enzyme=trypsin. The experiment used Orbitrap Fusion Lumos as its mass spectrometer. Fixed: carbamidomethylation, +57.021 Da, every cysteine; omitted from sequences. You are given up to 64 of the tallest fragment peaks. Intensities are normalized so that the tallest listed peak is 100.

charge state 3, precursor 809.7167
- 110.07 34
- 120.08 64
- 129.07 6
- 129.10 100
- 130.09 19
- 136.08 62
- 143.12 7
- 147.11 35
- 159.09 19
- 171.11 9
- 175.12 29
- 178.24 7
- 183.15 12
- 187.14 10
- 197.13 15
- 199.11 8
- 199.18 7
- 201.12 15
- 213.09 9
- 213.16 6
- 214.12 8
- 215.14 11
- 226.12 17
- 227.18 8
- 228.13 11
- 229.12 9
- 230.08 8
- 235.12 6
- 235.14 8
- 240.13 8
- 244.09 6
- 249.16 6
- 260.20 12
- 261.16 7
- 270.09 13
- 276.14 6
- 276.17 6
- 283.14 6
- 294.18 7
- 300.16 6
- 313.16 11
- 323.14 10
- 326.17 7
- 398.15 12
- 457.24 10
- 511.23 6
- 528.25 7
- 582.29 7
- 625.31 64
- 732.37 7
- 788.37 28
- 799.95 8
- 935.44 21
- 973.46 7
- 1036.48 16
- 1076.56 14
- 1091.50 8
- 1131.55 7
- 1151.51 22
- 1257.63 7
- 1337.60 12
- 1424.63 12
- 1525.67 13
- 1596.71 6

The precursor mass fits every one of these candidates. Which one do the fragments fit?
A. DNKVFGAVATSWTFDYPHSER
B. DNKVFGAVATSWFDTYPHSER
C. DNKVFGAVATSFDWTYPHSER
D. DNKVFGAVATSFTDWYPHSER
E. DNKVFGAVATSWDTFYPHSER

Pick E, DNKVFGAVATSWDTFYPHSER. Compare the matched b and y ions: 13 for A, 13 for B, 12 for C, 12 for D and 15 for E.

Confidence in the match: 0.99
Explained peaks: 110.07: Imm-H; 120.08: Imm-F; 129.07: internal GA; 136.08: Imm-Y; 143.12: internal AV-CO; 159.09: Imm-W; 171.11: internal AV; 175.12: y1; 228.13: internal GAV; 230.08: b2; 235.12: internal PH; 276.14: internal FGA; 313.16: y5++; 457.24: b4; 528.25: y4; 625.31: y5; 732.37: b7; 788.37: y6; 935.44: y7; 1036.48: y8; 1151.51: y9; 1337.60: y10; 1424.63: y11; 1525.67: y12; 1596.71: y13